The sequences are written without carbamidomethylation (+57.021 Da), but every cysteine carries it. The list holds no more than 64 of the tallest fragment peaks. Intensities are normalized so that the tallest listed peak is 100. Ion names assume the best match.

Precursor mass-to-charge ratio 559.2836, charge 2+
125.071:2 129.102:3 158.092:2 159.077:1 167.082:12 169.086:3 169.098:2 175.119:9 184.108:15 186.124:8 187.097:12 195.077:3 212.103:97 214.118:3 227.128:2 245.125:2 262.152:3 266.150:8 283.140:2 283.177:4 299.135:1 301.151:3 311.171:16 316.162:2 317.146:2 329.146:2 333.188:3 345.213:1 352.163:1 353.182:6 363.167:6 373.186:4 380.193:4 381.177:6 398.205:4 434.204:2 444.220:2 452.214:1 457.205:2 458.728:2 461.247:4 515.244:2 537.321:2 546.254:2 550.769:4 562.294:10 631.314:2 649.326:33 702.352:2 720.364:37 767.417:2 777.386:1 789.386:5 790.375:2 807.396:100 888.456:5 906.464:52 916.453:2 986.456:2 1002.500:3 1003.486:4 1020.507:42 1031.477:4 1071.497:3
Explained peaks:
mz,ion
807.396,y8
212.103,b2
906.464,y9
1020.507,y10
720.364,y7
649.326,y6
311.171,b3
184.108,a2
562.294,y5
175.119,y1
186.124,int. NV-CO
381.177,b4-NH3
888.456,y9-H2O
789.386,y8-H2O
461.247,y4
1003.486,y10-NH3
283.177,a3
380.193,b4-H2O
550.769,precursor-NH3^2
398.205,b4
301.151,int. NVS
333.188,y3
1002.500,y10-H2O
262.152,y2
214.118,int. NV
195.077,b2-NH3
702.352,y7-H2O
790.375,y8-NH3
444.220,y4-NH3
316.162,y3-NH3
158.092,y1-NH3
631.314,y6-H2O
283.140,int. NVS-H2O
245.125,y2-NH3
317.146,int. STQ
452.214,b5-NH3
299.135,int. STQ-H2O
159.077,int. SA
Likeliest peptide: PNVSASTQASR 0.99
Modified residues: none | Chemical formula: C44H76N16O18 | Monoisotopic mass: 1116.5523 Da | Precursor error: +0.3 ppm | Share of listed intensity explained: 85% | Protein match: Serine-protein kinase ATM (ATM, Q13315) | Residues: 80-90 | Observed mass: 1116.553 Da

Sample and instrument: Organism(s): Homo sapiens. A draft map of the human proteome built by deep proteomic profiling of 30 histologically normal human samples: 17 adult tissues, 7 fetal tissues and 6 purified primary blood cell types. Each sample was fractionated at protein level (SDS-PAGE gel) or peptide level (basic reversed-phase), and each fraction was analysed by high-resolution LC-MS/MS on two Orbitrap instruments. Recorded for this sample: clinical group: histologically normal; time: adult; material: CD4+ T cells; extract: basic reversed-phase peptide fractionation; method: basic reversed-phase fractionation, LTQ Orbitrap Elite; fraction: 08. The protein sample was treated with trypsin for digestion. The spectra were recorded with HCD fragmentation.